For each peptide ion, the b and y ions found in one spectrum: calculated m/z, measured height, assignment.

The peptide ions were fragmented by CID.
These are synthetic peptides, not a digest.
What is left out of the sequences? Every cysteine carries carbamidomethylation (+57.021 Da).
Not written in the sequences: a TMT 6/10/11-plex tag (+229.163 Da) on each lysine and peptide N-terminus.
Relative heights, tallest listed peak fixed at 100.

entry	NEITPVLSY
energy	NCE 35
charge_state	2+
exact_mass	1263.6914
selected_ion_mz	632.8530
pic 182.081 / 3 [y1]
pic 269.113 / 43 [y2]
pic 382.197 / 20 [y3]
pic 578.318 / 77 [y5]
pic 586.340 / 27 [b3]
pic 679.366 / 20 [y6]
pic 687.387 / 100 [b4]
pic 883.509 / 60 [b6]
pic 996.593 / 97 [b7]
pic 1083.625 / 7 [b8]

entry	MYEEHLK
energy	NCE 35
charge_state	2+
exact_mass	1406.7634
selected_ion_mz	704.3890
pic 361.211 / 27 [b1]
pic 376.276 / 66 [y1]
pic 378.234 / 1 [y4^2]
pic 442.756 / 1 [y5^2]
pic 460.213 / 4 [b5^2]
pic 489.360 / 59 [y2]
pic 516.755 / 4 [b6^2]
pic 524.274 / 32 [b2]
pic 626.419 / 100 [y3]
pic 653.317 / 63 [b3]
pic 755.461 / 45 [y4]
pic 782.359 / 70 [b4]
pic 884.504 / 26 [y5]
pic 919.418 / 59 [b5]
pic 1032.502 / 38 [b6]
pic 1047.567 / 45 [y6]

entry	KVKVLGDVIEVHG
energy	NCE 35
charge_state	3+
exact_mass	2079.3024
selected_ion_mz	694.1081
pic 213.098 / 4 [y2]
pic 312.167 / 3 [y3]
pic 522.381 / 2 [b3^2]
pic 554.293 / 2 [y5]
pic 571.915 / 3 [b4^2]
pic 587.428 / 4 [b1]
pic 628.457 / 4 [b5^2]
pic 653.362 / 4 [y6]
pic 656.968 / 20 [b6^2]
pic 714.481 / 32 [b7^2]
pic 764.016 / 14 [b8^2]
pic 820.558 / 15 [b9^2]
pic 885.079 / 100 [b10^2]
pic 934.613 / 85 [b11^2]
pic 938.494 / 1 [y9]

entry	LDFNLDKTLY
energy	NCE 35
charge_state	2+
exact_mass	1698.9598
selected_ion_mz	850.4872
pic 343.254 / 10 [b1]
pic 458.281 / 60 [b2]
pic 605.350 / 8 [b3]
pic 652.884 / 18 [b7^2]
pic 703.408 / 62 [b8^2]
pic 719.393 / 14 [b4]
pic 753.471 / 96 [y4]
pic 759.950 / 93 [b9^2]
pic 832.477 / 11 [b5]
pic 868.498 / 11 [y5]
pic 947.504 / 100 [b6]
pic 981.582 / 9 [y6]
pic 1095.625 / 10 [y7]
pic 1242.693 / 38 [y8]
pic 1357.720 / 16 [y9]

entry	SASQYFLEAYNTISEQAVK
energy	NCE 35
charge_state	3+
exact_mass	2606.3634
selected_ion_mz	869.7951
pic 376.276 / 42 [y1]
pic 475.344 / 23 [y2]
pic 502.303 / 1 [y7^2]
pic 546.381 / 12 [y3]
pic 603.330 / 3 [b4]
pic 609.848 / 1 [y9^2]
pic 674.440 / 15 [y4]
pic 691.380 / 5 [y10^2]
pic 766.393 / 5 [b5]
pic 791.420 / 3 [y12^2]
pic 803.482 / 58 [y5]
pic 847.962 / 5 [y13^2]
pic 890.514 / 25 [y6]
pic 913.462 / 7 [b6]
pic 921.496 / 1 [y14^2]
pic 1003.599 / 5 [y7]
pic 1026.546 / 6 [b7]
pic 1067.057 / 100 [y16^2]
pic 1104.646 / 3 [y8]
pic 1155.588 / 6 [b8]
pic 1218.689 / 4 [y9]
pic 1226.625 / 10 [b9]
pic 1389.689 / 7 [b10]
pic 1503.732 / 2 [b11]
pic 1581.832 / 5 [y12]
pic 1717.864 / 4 [b13]

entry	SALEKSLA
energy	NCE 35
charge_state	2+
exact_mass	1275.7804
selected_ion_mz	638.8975
pic 317.202 / 13 [b1]
pic 388.239 / 14 [b2]
pic 388.739 / 4 [y5^2]
pic 445.281 / 1 [y6^2]
pic 480.800 / 8 [y7^2]
pic 494.316 / 37 [b5^2]
pic 501.323 / 18 [b3]
pic 537.832 / 100 [b6^2]
pic 594.374 / 94 [b7^2]
pic 647.429 / 29 [y4]
pic 776.472 / 20 [y5]
pic 889.556 / 17 [y6]
pic 960.593 / 20 [y7]